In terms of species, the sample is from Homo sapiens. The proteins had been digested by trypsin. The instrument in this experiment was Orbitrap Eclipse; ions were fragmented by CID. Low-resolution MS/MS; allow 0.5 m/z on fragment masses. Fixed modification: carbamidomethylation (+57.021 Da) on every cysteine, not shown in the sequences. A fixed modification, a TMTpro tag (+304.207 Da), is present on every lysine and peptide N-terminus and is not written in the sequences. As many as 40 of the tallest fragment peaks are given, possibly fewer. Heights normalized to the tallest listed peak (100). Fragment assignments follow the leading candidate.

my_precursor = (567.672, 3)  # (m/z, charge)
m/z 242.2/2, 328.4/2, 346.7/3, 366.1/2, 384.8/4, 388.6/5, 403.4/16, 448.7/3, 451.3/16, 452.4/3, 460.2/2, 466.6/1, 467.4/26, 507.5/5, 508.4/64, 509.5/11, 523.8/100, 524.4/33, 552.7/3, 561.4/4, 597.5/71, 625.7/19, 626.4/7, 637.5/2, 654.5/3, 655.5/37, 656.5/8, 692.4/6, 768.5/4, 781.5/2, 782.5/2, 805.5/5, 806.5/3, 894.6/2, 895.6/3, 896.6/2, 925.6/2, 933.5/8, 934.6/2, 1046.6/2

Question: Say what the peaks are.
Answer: 328.4 [y3²⁺]; 384.8 [y4²⁺]; 403.4 [b4²⁺]; 448.7 [y5²⁺]; 451.3 [y1]; 452.4 [y1 13C]; 467.4 [b5²⁺]; 508.4 [y2]; 509.5 [y2 13C]; 523.8 [b6²⁺]; 597.5 [b7²⁺]; 625.7 [b8²⁺]; 637.5 [y3-H2O]; 655.5 [y3]; 656.5 [y3 13C]; 692.4 [b3]; 768.5 [y4]; 805.5 [b4]; 806.5 [b4 13C]; 933.5 [b5]; 934.6 [b5 13C]; 1046.6 [b6]

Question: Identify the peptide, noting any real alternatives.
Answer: NCILQLFGK
Reliability: 99%

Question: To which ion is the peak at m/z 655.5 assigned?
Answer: The annotation at m/z 655.5 is y3, which stands for the last 3 residues (FGK), charge 1+.